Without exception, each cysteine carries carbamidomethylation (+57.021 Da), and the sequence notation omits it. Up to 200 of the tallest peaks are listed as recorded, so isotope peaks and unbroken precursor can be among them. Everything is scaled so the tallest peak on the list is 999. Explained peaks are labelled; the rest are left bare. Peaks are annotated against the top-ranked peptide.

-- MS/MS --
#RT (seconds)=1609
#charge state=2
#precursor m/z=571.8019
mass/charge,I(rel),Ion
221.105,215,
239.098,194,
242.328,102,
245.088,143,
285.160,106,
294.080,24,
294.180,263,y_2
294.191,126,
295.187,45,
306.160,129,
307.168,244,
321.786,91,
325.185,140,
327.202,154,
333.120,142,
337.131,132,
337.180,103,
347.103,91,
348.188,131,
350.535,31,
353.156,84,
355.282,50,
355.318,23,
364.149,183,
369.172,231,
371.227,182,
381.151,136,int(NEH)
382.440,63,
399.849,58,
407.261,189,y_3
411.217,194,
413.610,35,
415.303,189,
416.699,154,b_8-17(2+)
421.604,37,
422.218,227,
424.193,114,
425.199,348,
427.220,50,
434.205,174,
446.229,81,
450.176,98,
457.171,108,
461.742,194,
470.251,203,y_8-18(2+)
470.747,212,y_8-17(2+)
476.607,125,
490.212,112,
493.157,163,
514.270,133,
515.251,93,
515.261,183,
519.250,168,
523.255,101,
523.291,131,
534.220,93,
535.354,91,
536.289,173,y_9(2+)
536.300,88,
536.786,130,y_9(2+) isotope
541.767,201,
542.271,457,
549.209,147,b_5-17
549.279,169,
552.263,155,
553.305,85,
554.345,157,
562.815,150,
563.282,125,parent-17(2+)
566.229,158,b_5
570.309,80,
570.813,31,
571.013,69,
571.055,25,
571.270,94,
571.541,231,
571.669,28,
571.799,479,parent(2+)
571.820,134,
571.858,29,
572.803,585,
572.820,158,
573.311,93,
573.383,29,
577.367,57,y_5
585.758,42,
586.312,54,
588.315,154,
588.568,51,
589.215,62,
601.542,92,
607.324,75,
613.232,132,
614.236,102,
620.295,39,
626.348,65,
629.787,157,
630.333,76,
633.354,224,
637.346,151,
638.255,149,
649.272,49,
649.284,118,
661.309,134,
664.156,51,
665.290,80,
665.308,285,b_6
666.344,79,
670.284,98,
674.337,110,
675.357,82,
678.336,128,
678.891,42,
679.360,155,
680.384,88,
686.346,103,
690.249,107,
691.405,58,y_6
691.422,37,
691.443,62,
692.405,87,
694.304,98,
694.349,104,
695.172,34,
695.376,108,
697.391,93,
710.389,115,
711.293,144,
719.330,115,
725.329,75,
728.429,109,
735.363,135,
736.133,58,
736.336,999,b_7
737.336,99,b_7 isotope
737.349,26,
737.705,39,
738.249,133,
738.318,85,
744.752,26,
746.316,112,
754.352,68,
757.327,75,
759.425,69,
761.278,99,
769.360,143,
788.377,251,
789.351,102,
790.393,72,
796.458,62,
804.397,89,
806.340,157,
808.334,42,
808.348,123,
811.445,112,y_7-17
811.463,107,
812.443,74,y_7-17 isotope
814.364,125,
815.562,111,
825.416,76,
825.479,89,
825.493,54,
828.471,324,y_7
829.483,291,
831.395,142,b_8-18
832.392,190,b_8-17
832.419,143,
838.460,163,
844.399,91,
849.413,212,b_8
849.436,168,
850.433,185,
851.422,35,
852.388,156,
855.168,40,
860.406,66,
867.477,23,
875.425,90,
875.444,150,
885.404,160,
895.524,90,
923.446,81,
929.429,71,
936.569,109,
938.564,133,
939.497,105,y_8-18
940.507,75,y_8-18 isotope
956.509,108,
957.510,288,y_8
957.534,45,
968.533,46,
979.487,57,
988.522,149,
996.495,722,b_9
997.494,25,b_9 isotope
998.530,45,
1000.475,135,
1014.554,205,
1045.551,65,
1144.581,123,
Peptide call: ANEHNVALFK
Confidence: confident, 99%
PTMs: none
Formula: C51H79N15O15
Calculated mass: 1141.5880 Da
Share of listed intensity explained: 24%
Cleavages seen: 9 of 9
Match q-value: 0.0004
Protein: Importin-5 (IPO5, O00410)
Residues: 203-212
Species: Homo sapiens
Observed mass: 1141.589 Da
Residues the ladder does not order: none

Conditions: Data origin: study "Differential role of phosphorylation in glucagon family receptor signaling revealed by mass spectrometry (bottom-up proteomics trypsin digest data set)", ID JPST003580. The sample comes from Homo sapiens. Sample details: strain: FreeStyle 293-F; material: cells; treatment: glucagon (1-29); dose: 1 µM; time: 10 min. The protein sample was treated with trypsin for digestion.